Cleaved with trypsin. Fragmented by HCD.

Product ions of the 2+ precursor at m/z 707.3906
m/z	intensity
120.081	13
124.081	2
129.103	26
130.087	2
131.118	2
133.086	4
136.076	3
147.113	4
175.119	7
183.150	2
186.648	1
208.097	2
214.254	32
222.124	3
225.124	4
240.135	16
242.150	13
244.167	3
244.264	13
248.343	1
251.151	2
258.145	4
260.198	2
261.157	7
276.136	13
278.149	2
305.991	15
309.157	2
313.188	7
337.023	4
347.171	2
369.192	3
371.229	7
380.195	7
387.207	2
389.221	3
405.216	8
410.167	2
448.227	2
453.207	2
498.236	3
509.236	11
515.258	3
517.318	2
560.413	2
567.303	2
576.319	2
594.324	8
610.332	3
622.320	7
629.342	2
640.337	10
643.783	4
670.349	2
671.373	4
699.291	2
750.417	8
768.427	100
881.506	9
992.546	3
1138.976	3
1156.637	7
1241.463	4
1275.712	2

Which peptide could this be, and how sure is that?
EKFQIPPNAELK
Reliability: 0.99

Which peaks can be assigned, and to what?
147.113 [y(1)], 260.198 [y(2)], 671.373 [y(6)], 768.427 [y(7)], 881.506 [y(8)], 1156.637 [y(10)], 258.145 [b(2)], 405.216 [b(3)], 129.103 [y(1)-H2O], 130.087 [y(1)-NH3], 371.229 [y(3)-H2O], 750.417 [y(7)-H2O], 992.546 [y(9)-NH3], 240.135 [b(2)-H2O], 387.207 [b(3)-H2O], 515.258 [b(4)-H2O], 242.150 [internal QI], 276.136 [internal FQ], 309.157 [internal PPN], 380.195 [internal PPNA], 389.221 [internal FQI], 509.236 [internal PPNAE], 622.320 [internal PPNAEL], 120.081 [immonium F]

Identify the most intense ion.
m/z 768.427 is due to y(7), that is, the last 7 residues (PPNAELK), charge 1+.

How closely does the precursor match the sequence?
The error is +0.2 ppm, given a calculated m/z of 707.3905.

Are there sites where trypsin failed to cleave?
The count is 1, after K2.